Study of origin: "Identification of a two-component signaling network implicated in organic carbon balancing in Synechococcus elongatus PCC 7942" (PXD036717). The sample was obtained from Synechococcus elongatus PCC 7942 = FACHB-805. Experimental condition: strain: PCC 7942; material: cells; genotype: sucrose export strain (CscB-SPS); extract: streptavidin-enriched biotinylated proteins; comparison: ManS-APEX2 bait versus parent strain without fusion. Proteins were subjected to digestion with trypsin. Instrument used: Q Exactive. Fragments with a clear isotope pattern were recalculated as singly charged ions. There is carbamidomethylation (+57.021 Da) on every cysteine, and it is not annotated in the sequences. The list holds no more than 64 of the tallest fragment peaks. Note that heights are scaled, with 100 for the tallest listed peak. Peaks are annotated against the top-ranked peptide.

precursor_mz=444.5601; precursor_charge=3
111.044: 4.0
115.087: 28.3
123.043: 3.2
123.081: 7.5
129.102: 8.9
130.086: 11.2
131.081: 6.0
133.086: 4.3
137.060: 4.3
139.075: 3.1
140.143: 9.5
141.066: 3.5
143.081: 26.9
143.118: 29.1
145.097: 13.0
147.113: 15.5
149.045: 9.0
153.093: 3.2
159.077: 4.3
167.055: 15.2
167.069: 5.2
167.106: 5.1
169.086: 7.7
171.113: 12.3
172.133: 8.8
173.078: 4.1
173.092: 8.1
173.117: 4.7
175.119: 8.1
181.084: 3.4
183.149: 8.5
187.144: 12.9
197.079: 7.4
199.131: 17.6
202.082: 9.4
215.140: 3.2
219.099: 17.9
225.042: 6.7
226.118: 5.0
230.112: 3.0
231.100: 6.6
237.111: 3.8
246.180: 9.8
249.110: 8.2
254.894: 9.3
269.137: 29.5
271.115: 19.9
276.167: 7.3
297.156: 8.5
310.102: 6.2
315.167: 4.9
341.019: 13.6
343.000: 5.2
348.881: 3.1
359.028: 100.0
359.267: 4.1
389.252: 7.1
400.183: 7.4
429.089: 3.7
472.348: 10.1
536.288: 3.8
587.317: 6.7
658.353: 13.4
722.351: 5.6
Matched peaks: a2 (143.12), b2 (171.11), y1 (175.12), y2 (276.17), y3 (389.25), b4 (400.18), y4 (536.29), y5-CH4SO (587.32), y6-CH4SO (658.35), y6 (722.35)
Likeliest peptide: AVNDPIADM(ox)LTR
Certainty: 90%
Also possible: none close
Molecular formula: C55H94N16O20S; Intensity explained: 15%; Taxon: Synechococcus elongatus; Order taken from the database: A1-V2, N3-D4, P5-I6, A7-D8